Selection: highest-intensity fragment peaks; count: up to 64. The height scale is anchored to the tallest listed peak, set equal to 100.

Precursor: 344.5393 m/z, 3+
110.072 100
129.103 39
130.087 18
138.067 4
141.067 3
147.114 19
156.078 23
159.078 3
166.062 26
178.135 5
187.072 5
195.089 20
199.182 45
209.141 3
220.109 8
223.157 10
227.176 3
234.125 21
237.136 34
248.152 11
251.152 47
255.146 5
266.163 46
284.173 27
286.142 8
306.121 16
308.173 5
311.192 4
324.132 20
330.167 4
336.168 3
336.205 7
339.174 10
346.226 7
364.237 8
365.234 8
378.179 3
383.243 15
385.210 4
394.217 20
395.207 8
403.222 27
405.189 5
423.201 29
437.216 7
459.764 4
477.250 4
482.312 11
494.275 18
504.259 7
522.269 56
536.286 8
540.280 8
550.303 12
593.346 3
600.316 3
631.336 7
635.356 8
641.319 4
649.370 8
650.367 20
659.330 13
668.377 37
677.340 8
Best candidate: LIHGEVVHK
Match confidence: 99%
Modified residues: none
Matched intensity: 58%
Bonds covered: 7 of 8
Protein match: Phytanoyl-CoA dioxygenase domain-containing protein 1 (PHYHD1, Q5SRE7)
Taxon: Homo sapiens
Stretches of unproven order: G4-E5
Matched peaks: 110.072 is imm(H) | 129.103 is y1-H2O+ | 130.087 is y1-NH3+ | 147.114 is y1+ | 199.182 is a2+ | 227.176 is b2+ | 266.163 is y2-H2O+ | 284.173 is y2+ | 286.142 is internal-GEV | 306.121 is internal-HGE-H2O | 308.173 is internal-IHG | 324.132 is internal-HGE | 336.205 is internal-VVH | 346.226 is b3-H2O+ | 364.237 is b3+ | 365.234 is y3-H2O+ | 383.243 is y3+ | 385.210 is internal-GEVV | 394.217 is y7-H2O++ | 403.222 is y7++ | 423.201 is internal-HGEV | 437.216 is internal-IHGE | 459.764 is y8++ | 482.312 is y4+ | 550.303 is b5+ | 593.346 is y5-H2O+ | 649.370 is b6+ | 650.367 is y6-H2O+ | 668.377 is y6+

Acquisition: Taxon: Homo sapiens. The fragmentation method was HCD.